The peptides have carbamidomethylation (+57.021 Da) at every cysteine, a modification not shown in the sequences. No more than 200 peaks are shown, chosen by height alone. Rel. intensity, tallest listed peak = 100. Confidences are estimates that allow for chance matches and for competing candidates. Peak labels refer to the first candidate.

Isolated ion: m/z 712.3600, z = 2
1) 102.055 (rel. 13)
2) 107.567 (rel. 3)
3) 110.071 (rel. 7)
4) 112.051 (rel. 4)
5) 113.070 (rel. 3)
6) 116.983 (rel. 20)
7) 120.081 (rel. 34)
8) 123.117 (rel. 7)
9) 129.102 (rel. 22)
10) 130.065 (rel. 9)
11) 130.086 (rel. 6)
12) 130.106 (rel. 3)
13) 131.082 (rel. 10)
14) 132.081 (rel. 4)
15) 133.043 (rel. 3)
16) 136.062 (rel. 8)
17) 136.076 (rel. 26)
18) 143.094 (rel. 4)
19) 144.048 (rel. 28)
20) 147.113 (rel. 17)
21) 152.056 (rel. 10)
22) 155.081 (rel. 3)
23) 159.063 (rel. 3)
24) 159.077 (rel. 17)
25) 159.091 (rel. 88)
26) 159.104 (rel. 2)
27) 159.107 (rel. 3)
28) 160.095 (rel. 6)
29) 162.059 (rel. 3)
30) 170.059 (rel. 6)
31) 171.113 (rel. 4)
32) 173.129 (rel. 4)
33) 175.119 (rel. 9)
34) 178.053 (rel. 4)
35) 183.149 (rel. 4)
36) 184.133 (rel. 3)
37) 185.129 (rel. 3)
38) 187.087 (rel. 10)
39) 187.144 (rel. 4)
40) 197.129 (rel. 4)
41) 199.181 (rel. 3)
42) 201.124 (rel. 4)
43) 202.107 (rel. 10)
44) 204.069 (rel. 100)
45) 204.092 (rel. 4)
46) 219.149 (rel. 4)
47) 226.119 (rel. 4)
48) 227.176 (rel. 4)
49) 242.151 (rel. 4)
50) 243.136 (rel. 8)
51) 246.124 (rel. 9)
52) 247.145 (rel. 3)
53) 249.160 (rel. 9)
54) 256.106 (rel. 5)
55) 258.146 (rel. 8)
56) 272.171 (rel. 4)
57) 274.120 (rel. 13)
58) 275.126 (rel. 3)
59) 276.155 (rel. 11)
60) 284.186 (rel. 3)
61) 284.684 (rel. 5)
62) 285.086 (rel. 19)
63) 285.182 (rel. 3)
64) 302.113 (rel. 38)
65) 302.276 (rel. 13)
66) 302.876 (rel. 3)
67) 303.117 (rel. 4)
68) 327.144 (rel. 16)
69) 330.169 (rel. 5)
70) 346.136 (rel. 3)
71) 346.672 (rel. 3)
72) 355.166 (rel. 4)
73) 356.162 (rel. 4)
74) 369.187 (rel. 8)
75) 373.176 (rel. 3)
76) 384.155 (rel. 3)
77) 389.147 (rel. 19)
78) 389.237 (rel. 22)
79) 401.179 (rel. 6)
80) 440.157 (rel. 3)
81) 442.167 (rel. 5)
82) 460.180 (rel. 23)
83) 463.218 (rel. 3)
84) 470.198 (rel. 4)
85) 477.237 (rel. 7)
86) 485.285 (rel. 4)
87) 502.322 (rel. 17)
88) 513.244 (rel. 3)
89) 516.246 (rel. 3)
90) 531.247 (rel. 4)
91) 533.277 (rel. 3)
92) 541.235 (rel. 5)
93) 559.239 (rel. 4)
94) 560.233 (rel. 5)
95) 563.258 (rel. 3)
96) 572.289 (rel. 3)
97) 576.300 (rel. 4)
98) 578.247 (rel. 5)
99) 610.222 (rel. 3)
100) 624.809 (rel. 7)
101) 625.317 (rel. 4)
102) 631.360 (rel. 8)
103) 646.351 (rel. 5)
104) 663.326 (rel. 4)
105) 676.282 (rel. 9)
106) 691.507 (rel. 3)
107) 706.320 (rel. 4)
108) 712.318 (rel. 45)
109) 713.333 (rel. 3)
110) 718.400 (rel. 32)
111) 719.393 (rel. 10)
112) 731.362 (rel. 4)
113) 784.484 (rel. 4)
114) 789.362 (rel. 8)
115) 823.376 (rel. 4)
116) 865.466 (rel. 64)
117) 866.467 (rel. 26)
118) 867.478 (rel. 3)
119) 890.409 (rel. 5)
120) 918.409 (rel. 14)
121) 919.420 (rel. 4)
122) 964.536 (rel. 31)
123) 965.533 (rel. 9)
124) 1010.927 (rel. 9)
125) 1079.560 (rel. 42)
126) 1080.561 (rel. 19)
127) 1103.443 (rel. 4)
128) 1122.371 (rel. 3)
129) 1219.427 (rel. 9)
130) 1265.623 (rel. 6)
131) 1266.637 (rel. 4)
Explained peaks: 147.113 = y_1 +K, 276.155 = y_2 +E, 389.237 = y_3 +L, 502.322 = y_4 +I, 631.360 = y_5 +E, 718.400 = y_6 +S, 865.466 = y_7 +F, 964.536 = y_8 +V, 1079.560 = y_9 +D, 1265.623 = y_10 +W, 159.077 = b_2 +AS, 460.180 = b_4 +WD, 706.320 = b_6 +VF, 129.102 = y_1-H2O, 130.086 = y_1-NH3, 258.146 = y_2-H2O, 624.809 = y_10-NH3++, 327.144 = b_3-H2O, 442.167 = b_4-H2O, 541.235 = b_5-H2O, 131.082 = a_2, 199.181 = internal-IL-CO, 219.149 = internal-VF-CO, 227.176 = internal-IL, 243.136 = internal-EI, 246.124 = internal-SW-CO, 247.145 = internal-VF, 256.106 = internal-SW-H2O, 274.120 = internal-SW, 302.113 = internal-WD, 389.147 = internal-SWD, 401.179 = internal-WDV, 463.218 = internal-VFSE, 477.237 = internal-FSEI, 102.055 = immonium E, 120.081 = immonium F, 159.091 = immonium W, 130.106 = y_1-H2O iso1, 160.095 = immonium W iso1, 275.126 = internal-SW iso1, 303.117 = internal-WD iso1, 866.467 = y_7 iso1, 965.533 = y_8 iso1, 1080.561 = y_9 iso1, 1266.637 = y_10 iso1
Proposed sequence: ASWDVFSEILEK, 0.99
Mods: none | Molecular formula: C66H98N14O21 | Theoretical neutral mass: 1422.7031 Da | Mass error: +1.7 ppm | Intensity explained: 53% | Backbone bonds with an ion: 10 of 11 | Protein: LL-diaminopimelate aminotransferase diaminopimelate aminotransferase (DAPAT, D7FJC6) | Species: Ectocarpus siliculosus | Order not fixed by the main ion series: A1-S2

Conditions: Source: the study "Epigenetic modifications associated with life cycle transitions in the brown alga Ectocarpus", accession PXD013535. Sample species: Ectocarpus siliculosus. Sample details: strain: Ec32; material: histones from isolated nuclei; extract: acid-extracted histones, SDS-PAGE gel band, protease digest. Protease for the digest: trypsin. Instrument: Q Exactive HF-X; fragmentation: HCD.